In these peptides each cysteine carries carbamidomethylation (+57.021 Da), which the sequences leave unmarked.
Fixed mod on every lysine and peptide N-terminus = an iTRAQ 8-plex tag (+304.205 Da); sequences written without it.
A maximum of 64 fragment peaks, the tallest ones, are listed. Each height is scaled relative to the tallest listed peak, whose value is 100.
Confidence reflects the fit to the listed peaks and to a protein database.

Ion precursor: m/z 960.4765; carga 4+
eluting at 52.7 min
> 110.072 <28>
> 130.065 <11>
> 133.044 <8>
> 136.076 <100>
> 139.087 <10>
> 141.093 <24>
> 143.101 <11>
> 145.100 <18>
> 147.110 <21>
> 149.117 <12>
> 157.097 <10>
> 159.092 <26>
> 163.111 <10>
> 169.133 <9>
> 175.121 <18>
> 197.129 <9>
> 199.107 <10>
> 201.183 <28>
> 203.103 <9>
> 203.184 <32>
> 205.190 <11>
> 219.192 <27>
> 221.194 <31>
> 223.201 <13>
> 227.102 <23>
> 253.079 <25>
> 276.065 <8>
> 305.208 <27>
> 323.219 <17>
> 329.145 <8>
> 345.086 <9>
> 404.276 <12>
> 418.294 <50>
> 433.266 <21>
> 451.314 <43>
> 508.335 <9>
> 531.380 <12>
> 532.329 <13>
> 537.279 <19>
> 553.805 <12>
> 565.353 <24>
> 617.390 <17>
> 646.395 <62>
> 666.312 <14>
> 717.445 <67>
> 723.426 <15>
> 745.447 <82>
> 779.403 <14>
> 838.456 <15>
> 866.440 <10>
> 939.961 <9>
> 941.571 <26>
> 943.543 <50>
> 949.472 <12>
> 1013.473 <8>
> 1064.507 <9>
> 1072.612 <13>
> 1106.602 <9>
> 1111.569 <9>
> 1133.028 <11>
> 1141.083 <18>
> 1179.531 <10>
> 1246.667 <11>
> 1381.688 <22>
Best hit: ILDAPEYASFVGIHEHDHFLDDM(+15.99)SLEAYQR - good
Monoisotopic mass: 3837.8251 Da
Precursor error: +13.5 ppm
Share of listed intensity explained: 38%
Cleavages seen: 12 of 29
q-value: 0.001
Protein match: DUF885 domain-containing protein (C7M84_006195, A0A423TFI1)
Location: 39-68
Neutral mass: 3837.877 Da
Residues the ladder does not order: P5-E6, A8-D22, A27-Q29
Assignments:
mz,ion
175.12,y1
537.28,y4
666.31,y5
779.40,y6
866.44,y7
1013.47,y8
418.29,b1
531.38,b2
646.40,b3
717.45,b4
943.54,b6
1106.60,b7
949.47,y8-CH4SO
1064.51,y9-CH4SO
1179.53,y10-CH4SO
1246.67,b9-H2O
110.07,immonium H
136.08,immonium Y

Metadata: The analysed material came from Penaeus vannamei. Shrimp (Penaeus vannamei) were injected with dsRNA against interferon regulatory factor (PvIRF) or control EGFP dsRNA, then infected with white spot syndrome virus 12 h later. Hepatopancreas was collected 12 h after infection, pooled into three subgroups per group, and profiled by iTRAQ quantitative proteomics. Recorded for this sample: material: hepatopancreas; treatment: white spot syndrome virus infection; time: 12 h post infection. The digesting enzyme was trypsin. Mass spectrometer: Q Exactive HF.